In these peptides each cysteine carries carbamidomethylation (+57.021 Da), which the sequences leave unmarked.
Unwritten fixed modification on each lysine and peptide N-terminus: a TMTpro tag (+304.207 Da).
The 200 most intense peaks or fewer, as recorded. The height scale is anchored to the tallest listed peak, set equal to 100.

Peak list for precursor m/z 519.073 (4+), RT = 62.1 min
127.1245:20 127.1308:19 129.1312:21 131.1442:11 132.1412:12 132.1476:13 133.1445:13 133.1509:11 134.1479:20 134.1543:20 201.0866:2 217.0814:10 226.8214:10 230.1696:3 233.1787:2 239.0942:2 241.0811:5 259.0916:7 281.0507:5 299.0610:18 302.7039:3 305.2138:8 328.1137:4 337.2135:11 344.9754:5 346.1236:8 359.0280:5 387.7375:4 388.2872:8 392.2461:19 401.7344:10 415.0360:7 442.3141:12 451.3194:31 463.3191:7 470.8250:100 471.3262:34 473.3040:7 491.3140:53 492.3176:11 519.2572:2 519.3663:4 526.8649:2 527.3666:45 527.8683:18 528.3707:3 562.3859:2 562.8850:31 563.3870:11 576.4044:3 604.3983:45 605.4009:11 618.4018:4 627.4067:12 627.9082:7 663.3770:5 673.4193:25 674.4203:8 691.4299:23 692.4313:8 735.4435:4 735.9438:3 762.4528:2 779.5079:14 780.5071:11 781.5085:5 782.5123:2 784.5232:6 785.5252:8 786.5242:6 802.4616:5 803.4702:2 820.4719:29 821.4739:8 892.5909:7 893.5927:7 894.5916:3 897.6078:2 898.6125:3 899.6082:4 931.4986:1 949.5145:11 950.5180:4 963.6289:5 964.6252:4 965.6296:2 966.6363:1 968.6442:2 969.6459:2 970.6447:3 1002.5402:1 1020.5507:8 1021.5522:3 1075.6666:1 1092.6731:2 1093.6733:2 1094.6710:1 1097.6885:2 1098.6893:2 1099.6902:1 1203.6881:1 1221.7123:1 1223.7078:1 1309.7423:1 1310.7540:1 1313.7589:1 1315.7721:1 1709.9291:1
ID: SVLSEEALGKK (confident)
Elemental formula: C74[13C]21H164N16[15N]6O27; Matched intensity: 78%; Cleavages seen: 10 of 10; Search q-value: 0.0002; Protein: OmpH protein (ompH, Q6MMX8); Protein positions: 75-85; Protein's organism: Bdellovibrio bacteriovorus; Observed mass: 2072.263 Da; Order taken from the database: none
Peaks accounted for: reporter 127.12, reporter 127.13, reporter 129.13, reporter 131.14, reporter 132.14, reporter 132.15, reporter 133.14, reporter 133.15, reporter 134.15, reporter 134.15, int. EA 201.09, int. SE 217.08, int. EE-H2O 241.08, int. EE 259.09, cleaved tag 305.21, int. SEE-H2O 328.11, int. SEE 346.12, b1 392.25, y2²⁺ 442.31, y1 451.32, a2 463.32, y3²⁺ 470.83, y3²⁺ 13C 471.33, b2-H2O 473.30, b2 491.31, b2 13C 492.32, y4²⁺ 527.37, y4²⁺ 13C 527.87, y4²⁺ 13C2 528.37, y5²⁺ 562.89, y5²⁺ 13C 563.39, a3 576.40, b3 604.40, b3 13C 605.40, y6-H2O²⁺ 618.40, y6²⁺ 627.41, y6²⁺ 13C 627.91, b4-H2O 673.42, b4-H2O 13C 674.42, b4 691.43, b4 13C 692.43, y8²⁺ 735.44, y8²⁺ 13C 735.94, b5-H2O 802.46, b5-H2O 13C 803.47, b5 820.47, b5 13C 821.47, b6-H2O 931.50, b6 949.51, b6 13C 950.52, b7-H2O 1002.54, b7 1020.55, b7 13C 1021.55

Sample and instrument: Source organism: Bdellovibrio bacteriovorus HD100. The proteins had been digested by trypsin. Recorded on Orbitrap Fusion Lumos.